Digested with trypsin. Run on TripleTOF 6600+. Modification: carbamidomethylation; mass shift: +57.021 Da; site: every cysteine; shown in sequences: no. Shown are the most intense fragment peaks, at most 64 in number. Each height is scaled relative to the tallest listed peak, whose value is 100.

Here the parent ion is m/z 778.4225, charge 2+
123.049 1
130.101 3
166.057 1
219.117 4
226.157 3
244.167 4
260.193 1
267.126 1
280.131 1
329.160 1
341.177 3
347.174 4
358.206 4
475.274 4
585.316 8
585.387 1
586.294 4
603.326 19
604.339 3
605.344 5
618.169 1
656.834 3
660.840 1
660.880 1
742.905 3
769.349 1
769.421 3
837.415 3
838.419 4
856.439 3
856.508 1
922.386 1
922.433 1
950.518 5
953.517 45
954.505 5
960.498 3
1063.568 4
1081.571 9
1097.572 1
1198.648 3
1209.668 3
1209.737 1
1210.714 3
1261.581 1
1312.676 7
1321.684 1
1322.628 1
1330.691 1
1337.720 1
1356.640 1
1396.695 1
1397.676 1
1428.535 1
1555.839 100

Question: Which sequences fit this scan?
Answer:
- AFQKQPHIFTNPK (confidence 0.99)

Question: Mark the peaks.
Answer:
mz,ion
1555.839,p
953.517,y(8)
603.326,b(5)
1081.571,y(9)
585.316,b(5)-H2O
1312.676,b(11)
605.344,y(10)++
950.518,b(8)
219.117,b(2)
244.167,y(2)
347.174,b(3)
358.206,y(3)
475.274,b(4)
586.294,b(5)-NH3
1063.568,y(9)-H2O
1198.648,b(10)
341.177,y(3)-NH3
656.834,b(11)++
742.905,y(12)++
769.421,p-H2O++
1209.668,y(10)
1097.572,b(9)
329.160,b(3)-H2O
1337.720,y(11)

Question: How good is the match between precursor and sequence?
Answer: Using the theoretical m/z of 778.4226, one obtains an error of -0.2 ppm.